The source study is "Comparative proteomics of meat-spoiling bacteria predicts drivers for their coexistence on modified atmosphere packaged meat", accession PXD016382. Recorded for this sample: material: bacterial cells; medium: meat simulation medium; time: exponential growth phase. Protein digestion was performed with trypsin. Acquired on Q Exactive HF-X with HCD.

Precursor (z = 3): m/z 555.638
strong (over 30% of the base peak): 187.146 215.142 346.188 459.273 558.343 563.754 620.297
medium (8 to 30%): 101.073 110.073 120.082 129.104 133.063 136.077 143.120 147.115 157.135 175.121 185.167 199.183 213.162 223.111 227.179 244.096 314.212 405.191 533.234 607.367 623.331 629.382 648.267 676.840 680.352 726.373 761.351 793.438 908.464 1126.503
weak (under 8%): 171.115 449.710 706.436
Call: KAM(+15.99)YLGIDQAVIGNR (99%)
Modified residues: oxidation on M3
Chemical formula: C72H121N21O22S
Monoisotopic mass: 1663.8716 Da
Explained intensity: 33%
Bond coverage: 9 of 14
Fragment ions:
101.073  Q immonium
136.077  Y immonium
175.121  y1
346.188  y3
459.273  y4
558.343  y5
623.331  b5
629.382  y6
680.352  b6
793.438  b7
908.464  b8
Likely also present: TLVLIGNGHIDENDR (3+), giving b2 215.142, b3 314.212, y4 533.234, y5 648.267, y6 761.351, y10 1126.503